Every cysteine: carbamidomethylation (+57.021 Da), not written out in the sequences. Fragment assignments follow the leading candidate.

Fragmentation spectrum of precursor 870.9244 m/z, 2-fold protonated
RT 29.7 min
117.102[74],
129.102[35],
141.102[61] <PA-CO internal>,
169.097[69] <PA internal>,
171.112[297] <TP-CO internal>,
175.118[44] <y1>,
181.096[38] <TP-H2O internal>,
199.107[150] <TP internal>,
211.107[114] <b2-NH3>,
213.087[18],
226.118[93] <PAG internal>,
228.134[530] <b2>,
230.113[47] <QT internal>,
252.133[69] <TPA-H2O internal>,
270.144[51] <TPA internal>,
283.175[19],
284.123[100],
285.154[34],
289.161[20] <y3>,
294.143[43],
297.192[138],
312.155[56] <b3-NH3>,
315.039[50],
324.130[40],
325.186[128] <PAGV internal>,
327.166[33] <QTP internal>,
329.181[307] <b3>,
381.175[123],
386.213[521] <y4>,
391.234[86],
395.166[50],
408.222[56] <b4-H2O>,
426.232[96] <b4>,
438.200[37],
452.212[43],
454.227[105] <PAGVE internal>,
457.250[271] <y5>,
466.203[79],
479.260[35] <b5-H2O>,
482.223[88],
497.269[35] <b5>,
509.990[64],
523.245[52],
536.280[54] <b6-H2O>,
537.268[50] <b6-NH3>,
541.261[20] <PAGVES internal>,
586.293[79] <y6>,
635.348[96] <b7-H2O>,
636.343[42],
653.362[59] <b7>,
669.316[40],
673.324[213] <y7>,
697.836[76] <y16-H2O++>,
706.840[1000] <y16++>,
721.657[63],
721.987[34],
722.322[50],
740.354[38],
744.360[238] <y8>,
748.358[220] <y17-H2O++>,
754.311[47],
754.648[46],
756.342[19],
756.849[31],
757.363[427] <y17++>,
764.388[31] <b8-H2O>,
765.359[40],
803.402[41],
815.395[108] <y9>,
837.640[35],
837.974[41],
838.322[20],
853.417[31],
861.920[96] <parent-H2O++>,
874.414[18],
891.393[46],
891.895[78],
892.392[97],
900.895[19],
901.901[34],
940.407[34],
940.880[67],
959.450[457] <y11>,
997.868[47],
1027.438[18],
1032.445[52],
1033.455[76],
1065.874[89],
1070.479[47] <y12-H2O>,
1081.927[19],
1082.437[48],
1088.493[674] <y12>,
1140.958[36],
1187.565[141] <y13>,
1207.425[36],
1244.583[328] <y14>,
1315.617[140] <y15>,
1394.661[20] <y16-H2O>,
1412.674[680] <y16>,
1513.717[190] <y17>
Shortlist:
#1 VQTPAGVESGAASEAPGGR | 99%
PTMs: none
Chemical formula: C71H117N23O28
Backbone bonds with an ion: 15 of 18
Protein match: LBH domain-containing protein 1 (LBHD1, Q9BQE6)
Position in protein: 212-230
Organism: Homo sapiens
Neutral mass: 1739.834 Da

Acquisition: The sample was sourced from Homo sapiens. How were the ions fragmented? By HCD.